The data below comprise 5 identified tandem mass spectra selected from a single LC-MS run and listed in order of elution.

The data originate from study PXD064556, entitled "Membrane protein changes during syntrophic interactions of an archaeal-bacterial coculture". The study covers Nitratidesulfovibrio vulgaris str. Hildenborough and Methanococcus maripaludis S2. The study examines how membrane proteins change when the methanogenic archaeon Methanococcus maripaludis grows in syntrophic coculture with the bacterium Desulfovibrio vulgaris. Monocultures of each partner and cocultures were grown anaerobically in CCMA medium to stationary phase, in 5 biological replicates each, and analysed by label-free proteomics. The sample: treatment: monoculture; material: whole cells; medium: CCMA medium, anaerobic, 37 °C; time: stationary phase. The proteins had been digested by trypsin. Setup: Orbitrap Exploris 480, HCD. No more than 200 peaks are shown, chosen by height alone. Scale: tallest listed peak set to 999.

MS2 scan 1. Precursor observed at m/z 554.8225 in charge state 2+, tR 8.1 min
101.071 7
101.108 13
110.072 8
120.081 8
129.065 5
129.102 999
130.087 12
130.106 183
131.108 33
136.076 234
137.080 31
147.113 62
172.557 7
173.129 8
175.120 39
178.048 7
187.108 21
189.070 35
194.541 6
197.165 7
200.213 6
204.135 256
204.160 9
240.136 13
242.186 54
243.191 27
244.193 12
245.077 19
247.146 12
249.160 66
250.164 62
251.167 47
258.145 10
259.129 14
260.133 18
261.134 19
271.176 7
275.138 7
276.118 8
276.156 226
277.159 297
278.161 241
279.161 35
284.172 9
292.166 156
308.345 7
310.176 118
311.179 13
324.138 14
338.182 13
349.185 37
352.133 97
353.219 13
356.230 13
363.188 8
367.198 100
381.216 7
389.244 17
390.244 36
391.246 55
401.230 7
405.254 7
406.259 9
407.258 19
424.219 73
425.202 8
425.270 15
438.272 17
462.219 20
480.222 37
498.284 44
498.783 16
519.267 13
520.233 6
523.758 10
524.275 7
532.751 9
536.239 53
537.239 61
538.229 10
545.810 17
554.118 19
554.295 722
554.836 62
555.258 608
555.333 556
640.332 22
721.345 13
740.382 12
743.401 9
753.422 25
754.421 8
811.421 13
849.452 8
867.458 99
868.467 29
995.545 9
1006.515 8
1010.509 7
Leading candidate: IKNISDKYK, 99%
Modifications: none
Explained intensity: 33%
Assignments: 101.108 [immonium K], 129.102 [y1-H2O], 130.087 [y1-NH3], 130.106 [y1-H2O 13C], 131.108 [y1-H2O 13C2], 136.076 [immonium Y], 137.080 [immonium Y 13C], 147.113 [y1], 242.186 [b2], 292.166 [y2-H2O], 310.176 [y2], 311.179 [y2 13C], 356.230 [b3], 438.272 [y3], 498.284 [y8^2], 498.783 [y8^2 13C], 640.332 [y5], 753.422 [y6], 754.421 [y6 13C], 849.452 [y7-H2O], 867.458 [y7], 868.467 [y7 13C], 995.545 [y8]

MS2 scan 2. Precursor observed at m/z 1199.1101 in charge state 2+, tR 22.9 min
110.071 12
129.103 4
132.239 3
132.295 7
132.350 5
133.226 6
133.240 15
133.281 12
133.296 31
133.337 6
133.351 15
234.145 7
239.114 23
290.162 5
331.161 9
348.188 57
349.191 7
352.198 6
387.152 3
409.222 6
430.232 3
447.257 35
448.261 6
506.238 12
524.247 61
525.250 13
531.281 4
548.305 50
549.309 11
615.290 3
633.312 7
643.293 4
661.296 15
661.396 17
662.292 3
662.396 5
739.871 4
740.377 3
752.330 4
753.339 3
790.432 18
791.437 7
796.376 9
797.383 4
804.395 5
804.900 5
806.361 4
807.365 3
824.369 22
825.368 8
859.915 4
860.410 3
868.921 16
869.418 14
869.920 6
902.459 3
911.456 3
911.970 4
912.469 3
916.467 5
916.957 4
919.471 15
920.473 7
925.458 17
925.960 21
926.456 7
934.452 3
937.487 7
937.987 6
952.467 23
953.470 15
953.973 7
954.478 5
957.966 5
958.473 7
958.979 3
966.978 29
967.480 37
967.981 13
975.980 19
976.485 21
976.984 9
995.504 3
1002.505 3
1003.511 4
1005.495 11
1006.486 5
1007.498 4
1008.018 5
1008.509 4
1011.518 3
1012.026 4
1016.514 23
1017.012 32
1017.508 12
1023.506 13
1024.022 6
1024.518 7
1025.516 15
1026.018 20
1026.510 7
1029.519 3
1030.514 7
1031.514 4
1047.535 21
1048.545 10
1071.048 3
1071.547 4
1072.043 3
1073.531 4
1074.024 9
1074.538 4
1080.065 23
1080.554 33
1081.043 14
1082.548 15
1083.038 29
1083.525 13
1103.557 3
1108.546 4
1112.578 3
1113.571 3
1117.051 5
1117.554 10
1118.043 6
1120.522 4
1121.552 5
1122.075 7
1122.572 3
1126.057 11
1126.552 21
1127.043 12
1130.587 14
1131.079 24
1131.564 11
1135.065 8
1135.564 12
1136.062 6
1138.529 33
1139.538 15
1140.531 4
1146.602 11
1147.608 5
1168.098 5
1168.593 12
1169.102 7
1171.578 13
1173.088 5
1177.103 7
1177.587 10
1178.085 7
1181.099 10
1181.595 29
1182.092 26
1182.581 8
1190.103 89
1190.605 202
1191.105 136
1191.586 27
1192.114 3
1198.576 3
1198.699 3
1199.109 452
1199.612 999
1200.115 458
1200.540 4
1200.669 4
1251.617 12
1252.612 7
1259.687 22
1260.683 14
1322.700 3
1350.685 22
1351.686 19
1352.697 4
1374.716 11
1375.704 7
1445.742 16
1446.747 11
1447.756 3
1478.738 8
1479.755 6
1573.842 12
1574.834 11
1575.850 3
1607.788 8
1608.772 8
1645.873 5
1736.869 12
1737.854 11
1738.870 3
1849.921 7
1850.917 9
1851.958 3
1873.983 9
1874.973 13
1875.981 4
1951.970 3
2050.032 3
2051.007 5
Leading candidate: HTLGDHYKADLVQEELTVNSK, 99%
Modifications: none
Explained intensity: 85%
Assignments: 110.071 [immonium H], 129.103 [y1-H2O], 234.145 [y2], 239.114 [b2], 331.161 [y3-NH3], 348.188 [y3], 349.191 [y3 13C], 352.198 [b3], 387.152 [int. QEE], 409.222 [b4], 430.232 [y4-NH3], 447.257 [y4], 448.261 [y4 13C], 506.238 [b5-H2O], 524.247 [b5], 525.250 [b5 13C], 531.281 [y5-NH3], 548.305 [y5], 549.309 [y5 13C], 643.293 [b6-H2O], 661.396 [y6], 662.396 [y6 13C], 739.871 [b13^2], 740.377 [b13^2 13C], 790.432 [y7], 791.437 [y7 13C], 796.376 [a7], 797.383 [a7 13C], 804.395 [b14^2], 804.900 [b14^2 13C], 806.361 [b7-H2O], 807.365 [b7-H2O 13C], 824.369 [b7], 825.368 [b7 13C], 859.915 [b15-H2O^2], 860.410 [b15-H2O^2 13C], 868.921 [b15^2], 869.418 [b15^2 13C], 869.920 [b15^2 13C2], 919.471 [y8], 920.473 [y8 13C], 925.458 [b16^2], 925.960 [b16^2 13C], 926.456 [b16^2 13C2], 934.452 [b8-H2O], 937.487 [y16^2], 937.987 [y16^2 13C], 952.467 [b8], 953.470 [b8 13C], 954.478 [b8 13C2], 966.978 [b17-H2O^2], 967.480 [b17-H2O^2 13C], 967.981 [b17-H2O^2 13C2], 975.980 [b17^2], 976.485 [b17^2 13C], 976.984 [b17^2 13C2], 995.504 [a9], 1005.495 [b9-H2O], 1016.514 [b18-H2O^2], 1017.012 [b18-H2O^2 13C], 1017.508 [b18-H2O^2 13C2], 1023.506 [b9], 1024.518 [b9 13C], 1025.516 [b18^2], 1026.018 [b18^2 13C], 1029.519 [y9-H2O], 1030.514 [y9-NH3], 1031.514 [y9-NH3 13C], 1047.535 [y9], 1048.545 [y9 13C], 1071.048 [y19-H2O^2], 1071.547 [y19-H2O^2 13C], 1072.043 [y19-H2O^2 13C2], 1073.531 [b19-H2O^2], 1074.024 [b19-NH3^2], 1080.065 [y19^2], 1082.548 [b19^2], 1117.051 [b20-H2O^2], 1117.554 [b20-NH3^2], 1120.522 [b10-H2O], 1122.075 [y20-NH3^2], 1122.572 [y20-NH3^2 13C], 1126.057 [b20^2], 1126.552 [b20^2 13C], 1130.587 [y20^2], 1131.079 [y20^2 13C], 1138.529 [b10], 1139.538 [b10 13C], 1146.602 [y10], 1147.608 [y10 13C], 1190.103 [prec-H2O^2], 1190.605 [prec-NH3^2], 1191.105 [prec-NH3^2 13C], 1199.109 [prec^2], 1199.612 [prec^2 13C], 1200.115 [prec^2 13C2], 1251.617 [b11], 1252.612 [b11 13C], 1259.687 [y11], 1260.683 [y11 13C], 1350.685 [b12], 1351.686 [b12 13C], 1352.697 [b12 13C2], 1374.716 [y12], 1445.742 [y13], 1446.747 [y13 13C], 1447.756 [y13 13C2], 1478.738 [b13], 1573.842 [y14], 1574.834 [y14 13C], 1575.850 [y14 13C2], 1607.788 [b14], 1849.921 [b16], 1850.917 [b16 13C], 1873.983 [y16], 1874.973 [y16 13C], 1875.981 [y16 13C2], 2050.032 [b18]

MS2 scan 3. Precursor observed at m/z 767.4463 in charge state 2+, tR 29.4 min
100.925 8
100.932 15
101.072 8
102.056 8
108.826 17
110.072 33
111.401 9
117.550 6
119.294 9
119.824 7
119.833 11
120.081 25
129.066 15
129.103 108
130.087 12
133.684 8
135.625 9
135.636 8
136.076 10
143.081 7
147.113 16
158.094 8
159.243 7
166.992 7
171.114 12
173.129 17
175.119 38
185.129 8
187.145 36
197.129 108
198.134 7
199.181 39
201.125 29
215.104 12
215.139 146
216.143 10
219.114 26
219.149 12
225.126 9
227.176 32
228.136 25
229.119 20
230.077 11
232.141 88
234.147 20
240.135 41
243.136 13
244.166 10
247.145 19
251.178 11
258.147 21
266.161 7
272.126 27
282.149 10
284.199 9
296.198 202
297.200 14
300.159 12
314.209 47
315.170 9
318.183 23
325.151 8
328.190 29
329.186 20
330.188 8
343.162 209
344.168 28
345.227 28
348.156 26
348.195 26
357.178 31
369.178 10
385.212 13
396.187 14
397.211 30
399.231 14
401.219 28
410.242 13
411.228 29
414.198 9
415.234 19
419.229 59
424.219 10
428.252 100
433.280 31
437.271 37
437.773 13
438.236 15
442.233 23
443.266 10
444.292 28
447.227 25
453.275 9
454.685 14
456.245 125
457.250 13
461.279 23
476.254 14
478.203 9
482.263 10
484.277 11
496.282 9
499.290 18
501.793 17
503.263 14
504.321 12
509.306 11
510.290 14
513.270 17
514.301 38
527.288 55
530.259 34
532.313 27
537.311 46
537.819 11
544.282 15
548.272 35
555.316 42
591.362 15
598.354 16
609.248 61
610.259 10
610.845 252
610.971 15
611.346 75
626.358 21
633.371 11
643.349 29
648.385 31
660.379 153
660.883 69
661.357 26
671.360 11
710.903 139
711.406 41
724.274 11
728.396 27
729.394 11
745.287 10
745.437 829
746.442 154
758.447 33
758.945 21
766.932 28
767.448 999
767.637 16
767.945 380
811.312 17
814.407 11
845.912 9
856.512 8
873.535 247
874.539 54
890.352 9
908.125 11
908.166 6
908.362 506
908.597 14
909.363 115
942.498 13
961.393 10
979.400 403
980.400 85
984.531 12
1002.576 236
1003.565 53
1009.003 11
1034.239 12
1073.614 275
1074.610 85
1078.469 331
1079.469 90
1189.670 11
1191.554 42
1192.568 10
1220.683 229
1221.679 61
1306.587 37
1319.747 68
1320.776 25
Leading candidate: ITVFAEKPGFVIGR, 99%
Modifications: none
Explained intensity: 61%
Assignments: 102.056 [immonium E], 120.081 [immonium F], 158.094 [y1-NH3], 171.114 [int. IG], 173.129 [int. TV-CO], 175.119 [y1], 187.145 [a2], 197.129 [b2-H2O], 198.134 [b2-H2O 13C], 201.125 [int. TV], 215.139 [b2], 216.143 [b2 13C], 219.114 [int. FA], 219.149 [int. VF-CO], 232.141 [y2], 240.135 [int. EK-H2O], 247.145 [int. VF], 258.147 [int. EK], 296.198 [b3-H2O], 297.200 [b3-H2O 13C], 314.209 [b3], 318.183 [int. VFA], 345.227 [y3], 348.156 [int. FAE], 348.195 [int. TVF], 401.219 [int. PGFV], 419.229 [int. TVFA], 433.280 [a4], 437.271 [y8^2], 437.773 [y8^2 13C], 443.266 [b4-H2O], 444.292 [y4], 447.227 [int. VFAE], 461.279 [b4], 476.254 [int. FAEK], 501.793 [y9^2], 504.321 [a5], 514.301 [b5-H2O], 532.313 [b5], 537.311 [y10^2], 591.362 [y5], 610.845 [y11^2], 611.346 [y11^2 13C], 643.349 [b6-H2O], 648.385 [y6], 660.379 [y12^2], 660.883 [y12^2 13C], 661.357 [b6], 710.903 [y13^2], 711.406 [y13^2 13C], 745.437 [y7], 746.442 [y7 13C], 758.447 [prec-H2O^2], 758.945 [prec-H2O^2 13C], 767.448 [prec^2], 767.945 [prec^2 13C], 856.512 [y8-NH3], 873.535 [y8], 874.539 [y8 13C], 1002.576 [y9], 1073.614 [y10], 1074.610 [y10 13C], 1189.670 [b11], 1220.683 [y11], 1221.679 [y11 13C], 1319.747 [y12]
Probable co-eluting peptide: AGVDIVAPSDMMDGR (2+, m/z 767.35): 129.066 [b2], 228.136 [b3], 343.162 [b4], 456.245 [b5], 555.316 [b6], 609.248 [y5], 724.274 [y6], 811.312 [y7], 908.362 [y8], 979.400 [y9], 1078.469 [y10], 1191.554 [y11], 1306.587 [y12]

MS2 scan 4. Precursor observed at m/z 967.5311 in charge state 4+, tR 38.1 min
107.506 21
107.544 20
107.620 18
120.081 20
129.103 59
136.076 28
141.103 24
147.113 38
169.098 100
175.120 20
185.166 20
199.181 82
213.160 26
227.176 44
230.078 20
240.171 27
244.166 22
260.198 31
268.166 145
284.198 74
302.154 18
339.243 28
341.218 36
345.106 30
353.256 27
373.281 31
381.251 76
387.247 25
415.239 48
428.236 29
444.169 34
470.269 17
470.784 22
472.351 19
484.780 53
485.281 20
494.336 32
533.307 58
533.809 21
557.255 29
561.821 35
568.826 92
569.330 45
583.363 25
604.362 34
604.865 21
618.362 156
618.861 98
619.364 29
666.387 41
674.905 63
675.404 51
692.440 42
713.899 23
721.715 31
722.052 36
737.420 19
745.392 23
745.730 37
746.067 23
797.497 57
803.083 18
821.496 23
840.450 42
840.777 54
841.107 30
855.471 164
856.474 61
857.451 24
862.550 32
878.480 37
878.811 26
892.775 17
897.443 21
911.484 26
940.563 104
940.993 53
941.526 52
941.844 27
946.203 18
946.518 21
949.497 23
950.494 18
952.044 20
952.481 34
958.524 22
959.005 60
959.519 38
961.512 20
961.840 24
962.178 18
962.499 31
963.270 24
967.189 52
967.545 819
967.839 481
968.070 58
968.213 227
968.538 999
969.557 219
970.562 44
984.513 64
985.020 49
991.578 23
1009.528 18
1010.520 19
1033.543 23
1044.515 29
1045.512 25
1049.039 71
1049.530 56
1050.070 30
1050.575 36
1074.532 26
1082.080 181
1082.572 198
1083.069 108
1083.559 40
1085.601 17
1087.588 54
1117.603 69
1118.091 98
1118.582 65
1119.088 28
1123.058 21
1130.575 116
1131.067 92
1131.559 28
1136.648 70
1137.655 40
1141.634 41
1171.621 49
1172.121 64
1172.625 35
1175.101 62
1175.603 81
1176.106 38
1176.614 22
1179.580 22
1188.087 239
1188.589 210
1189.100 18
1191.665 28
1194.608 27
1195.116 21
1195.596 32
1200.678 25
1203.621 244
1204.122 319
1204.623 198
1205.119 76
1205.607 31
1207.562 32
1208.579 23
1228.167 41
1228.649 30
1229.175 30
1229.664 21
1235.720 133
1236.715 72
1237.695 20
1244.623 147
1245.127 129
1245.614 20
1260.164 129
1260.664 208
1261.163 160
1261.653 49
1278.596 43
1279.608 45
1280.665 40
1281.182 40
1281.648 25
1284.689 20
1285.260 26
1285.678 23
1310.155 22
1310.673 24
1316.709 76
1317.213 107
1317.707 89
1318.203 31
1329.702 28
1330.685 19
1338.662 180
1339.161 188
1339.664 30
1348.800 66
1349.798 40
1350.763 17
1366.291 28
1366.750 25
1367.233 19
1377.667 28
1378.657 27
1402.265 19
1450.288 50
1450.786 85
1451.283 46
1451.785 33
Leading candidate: AREILSAGGIPAVIIGDAPGIKDKDAM(ox)AEEGLGYVLIK, 98%
Modifications: oxidation on M27
Explained intensity: 41%
Assignments: 129.103 [y1-H2O], 136.076 [immonium Y], 147.113 [y1], 260.198 [y2], 268.166 [int. GIP], 284.198 [int. AVI], 373.281 [y3], 381.251 [int. IPAV], 428.236 [b9^2], 470.269 [b4], 472.351 [y4], 484.780 [b10^2], 485.281 [b10^2 13C], 494.336 [int. PAVII], 533.307 [b11^2], 533.809 [b11^2 13C], 568.826 [b12^2], 569.330 [b12^2 13C], 583.363 [b5], 618.362 [b13^2], 618.861 [b13^2 13C], 619.364 [b13^2 13C2], 666.387 [b14-NH3^2], 674.905 [b14^2], 675.404 [b14^2 13C], 692.440 [y6], 721.715 [y20^3], 722.052 [y20^3 13C], 745.392 [y21^3], 745.730 [y21^3 13C], 746.067 [y21^3 13C2], 840.450 [y24^3], 840.777 [y24^3 13C], 841.107 [y24^3 13C2], 855.471 [b9], 856.474 [b9 13C], 862.550 [y8], 959.519 [b29^3], 963.270 [prec-NH3^4], 991.578 [y9], 1033.543 [y19^2], 1082.080 [y20^2], 1082.572 [y20^2 13C], 1083.069 [y20^2 13C2], 1085.601 [y21-CH4SO^2], 1117.603 [y21^2], 1136.648 [b12], 1137.655 [b12 13C], 1171.621 [y23-CH4SO^2], 1172.121 [y23-CH4SO^2 13C], 1172.625 [y23-CH4SO^2 13C2], 1175.101 [y22^2], 1175.603 [y22^2 13C], 1176.106 [y22^2 13C2], 1176.614 [y22^2 13C3], 1191.665 [y11], 1194.608 [y23-H2O^2], 1195.116 [y23-H2O^2 13C], 1203.621 [y23^2], 1204.122 [y23^2 13C], 1204.623 [y23^2 13C2], 1205.119 [y23^2 13C3], 1228.167 [y24-CH4SO^2], 1235.720 [b13], 1236.715 [b13 13C], 1260.164 [y24^2], 1260.664 [y24^2 13C], 1261.163 [y24^2 13C2], 1316.709 [y25^2], 1317.213 [y25^2 13C], 1317.707 [y25^2 13C2], 1318.203 [y25^2 13C3], 1329.702 [b27-H2O^2], 1348.800 [b14], 1349.798 [b14 13C], 1450.288 [y28^2], 1450.786 [y28^2 13C], 1451.283 [y28^2 13C2], 1451.785 [y28^2 13C3]

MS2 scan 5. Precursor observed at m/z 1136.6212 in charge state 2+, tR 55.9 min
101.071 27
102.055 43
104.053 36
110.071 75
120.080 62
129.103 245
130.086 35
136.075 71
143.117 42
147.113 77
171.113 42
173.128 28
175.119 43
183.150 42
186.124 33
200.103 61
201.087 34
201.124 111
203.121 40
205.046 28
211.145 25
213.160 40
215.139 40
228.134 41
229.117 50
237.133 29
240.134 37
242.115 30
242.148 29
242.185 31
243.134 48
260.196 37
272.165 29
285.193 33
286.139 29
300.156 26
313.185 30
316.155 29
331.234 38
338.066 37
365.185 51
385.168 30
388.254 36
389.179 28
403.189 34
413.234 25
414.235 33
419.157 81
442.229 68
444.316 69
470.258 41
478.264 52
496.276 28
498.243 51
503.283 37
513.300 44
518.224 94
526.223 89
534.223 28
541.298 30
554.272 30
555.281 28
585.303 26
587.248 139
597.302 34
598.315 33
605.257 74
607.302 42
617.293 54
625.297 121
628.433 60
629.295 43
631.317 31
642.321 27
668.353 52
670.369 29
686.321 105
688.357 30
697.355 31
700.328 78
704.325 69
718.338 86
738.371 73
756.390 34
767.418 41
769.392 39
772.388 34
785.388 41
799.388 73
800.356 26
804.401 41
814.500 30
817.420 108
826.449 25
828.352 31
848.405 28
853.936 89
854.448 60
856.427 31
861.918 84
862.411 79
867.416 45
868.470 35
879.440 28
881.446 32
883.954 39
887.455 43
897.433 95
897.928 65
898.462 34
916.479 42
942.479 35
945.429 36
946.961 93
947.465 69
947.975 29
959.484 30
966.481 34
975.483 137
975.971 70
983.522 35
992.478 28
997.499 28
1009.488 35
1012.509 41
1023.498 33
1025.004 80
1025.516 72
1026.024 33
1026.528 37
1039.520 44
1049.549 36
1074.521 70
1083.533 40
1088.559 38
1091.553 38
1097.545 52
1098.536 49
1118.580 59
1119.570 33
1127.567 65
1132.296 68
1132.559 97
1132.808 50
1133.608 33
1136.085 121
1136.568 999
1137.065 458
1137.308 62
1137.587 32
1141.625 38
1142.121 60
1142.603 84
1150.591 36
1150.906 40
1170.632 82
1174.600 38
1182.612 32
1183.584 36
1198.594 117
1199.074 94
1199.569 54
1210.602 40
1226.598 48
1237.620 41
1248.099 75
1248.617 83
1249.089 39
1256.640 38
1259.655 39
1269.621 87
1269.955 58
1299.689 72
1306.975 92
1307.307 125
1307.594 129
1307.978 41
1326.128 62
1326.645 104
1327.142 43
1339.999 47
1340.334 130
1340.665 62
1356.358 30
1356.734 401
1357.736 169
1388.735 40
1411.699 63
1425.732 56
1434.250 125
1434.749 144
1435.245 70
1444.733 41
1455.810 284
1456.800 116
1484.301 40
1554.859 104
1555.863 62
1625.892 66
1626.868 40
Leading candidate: ISVDTMAVVGEENLADAILAIK, 90%
Modifications: none
Explained intensity: 20%
Assignments: 102.055 [immonium E], 104.053 [immonium M], 129.103 [y1-H2O], 130.086 [y1-NH3], 147.113 [y1], 173.128 [a2], 201.124 [b2], 242.185 [y2-H2O], 260.196 [y2], 286.139 [int. VGE], 300.156 [int. LAD], 331.234 [y3], 419.157 [int. DTMA], 444.316 [y4], 628.433 [y6], 629.295 [b6-H2O], 670.369 [y13-NH3^2], 700.328 [b7-H2O], 718.338 [b7], 799.388 [b8-H2O], 814.500 [y8], 817.420 [b8], 898.462 [b9-H2O], 916.479 [b9], 1299.689 [y12], 1356.734 [y13], 1357.736 [y13 13C], 1455.810 [y14], 1554.859 [y15], 1555.863 [y15 13C], 1625.892 [y16]